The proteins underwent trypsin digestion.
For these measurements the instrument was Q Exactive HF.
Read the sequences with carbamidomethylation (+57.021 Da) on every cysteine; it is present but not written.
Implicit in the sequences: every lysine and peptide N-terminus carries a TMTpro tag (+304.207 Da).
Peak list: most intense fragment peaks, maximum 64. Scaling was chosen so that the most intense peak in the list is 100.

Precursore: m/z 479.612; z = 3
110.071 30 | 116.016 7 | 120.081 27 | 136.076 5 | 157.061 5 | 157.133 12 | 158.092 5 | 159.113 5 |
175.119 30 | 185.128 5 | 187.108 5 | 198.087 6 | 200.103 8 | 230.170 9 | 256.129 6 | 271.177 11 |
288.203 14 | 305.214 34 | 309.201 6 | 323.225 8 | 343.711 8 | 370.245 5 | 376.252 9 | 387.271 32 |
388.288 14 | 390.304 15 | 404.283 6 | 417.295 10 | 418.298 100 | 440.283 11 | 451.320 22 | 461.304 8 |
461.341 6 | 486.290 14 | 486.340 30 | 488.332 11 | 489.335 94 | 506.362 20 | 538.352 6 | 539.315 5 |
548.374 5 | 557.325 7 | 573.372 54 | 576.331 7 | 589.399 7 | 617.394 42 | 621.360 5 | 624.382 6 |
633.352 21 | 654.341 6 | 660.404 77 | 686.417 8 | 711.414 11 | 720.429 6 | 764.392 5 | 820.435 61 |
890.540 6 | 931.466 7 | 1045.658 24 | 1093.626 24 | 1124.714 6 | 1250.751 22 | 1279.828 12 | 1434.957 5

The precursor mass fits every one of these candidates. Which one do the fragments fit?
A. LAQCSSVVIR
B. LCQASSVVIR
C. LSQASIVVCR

A, LAQCSSVVIR.

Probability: 0.99
Assignments:
158.092	y1-NH3
159.113	internal SV-CO
175.119	y1
187.108	internal SV
200.103	internal AQ
271.177	y2-NH3
288.203	y2
305.214	intact tag
370.245	y3-NH3
387.271	y3
390.304	a1
418.298	b1
461.341	a2
486.340	y4
489.335	b2
573.372	y5
589.399	a3
617.394	b3
660.404	y6
820.435	y7
931.466	y8-NH3